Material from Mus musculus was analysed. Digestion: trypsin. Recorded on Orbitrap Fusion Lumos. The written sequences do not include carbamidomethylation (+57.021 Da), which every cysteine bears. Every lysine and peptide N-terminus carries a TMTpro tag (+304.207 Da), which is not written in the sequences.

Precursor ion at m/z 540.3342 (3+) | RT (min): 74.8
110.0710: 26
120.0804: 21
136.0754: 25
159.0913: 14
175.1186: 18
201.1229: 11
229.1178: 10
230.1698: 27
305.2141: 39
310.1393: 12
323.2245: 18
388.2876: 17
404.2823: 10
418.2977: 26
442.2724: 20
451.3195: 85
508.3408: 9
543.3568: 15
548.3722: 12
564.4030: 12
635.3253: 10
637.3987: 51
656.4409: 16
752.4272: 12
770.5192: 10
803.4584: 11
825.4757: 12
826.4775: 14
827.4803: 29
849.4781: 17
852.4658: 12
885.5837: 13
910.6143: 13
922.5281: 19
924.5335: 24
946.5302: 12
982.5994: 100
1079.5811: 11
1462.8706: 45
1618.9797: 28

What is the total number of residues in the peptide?
A total of 8 residues.

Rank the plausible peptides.
RVLPPN[+0.9840]WK
Match probability: 95%

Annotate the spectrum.
159.0913 imm W; 305.2141 whole tag; 310.1393 internal-PPN[+0.9840]; 451.3195 y1; 543.3568 b2-NH3; 637.3987 y2; 656.4409 b3-NH3; 752.4272 y3; 770.5192 b4; 849.4781 y4; 946.5302 y5; 982.5994 b6

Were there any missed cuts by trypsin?
It contains 1, located after R1.

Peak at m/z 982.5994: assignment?
m/z 982.5994 is due to b6, that is, the first 6 residues (RVLPPN), charge 1+.

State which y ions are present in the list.
y1, y2, y3, y4 and y5.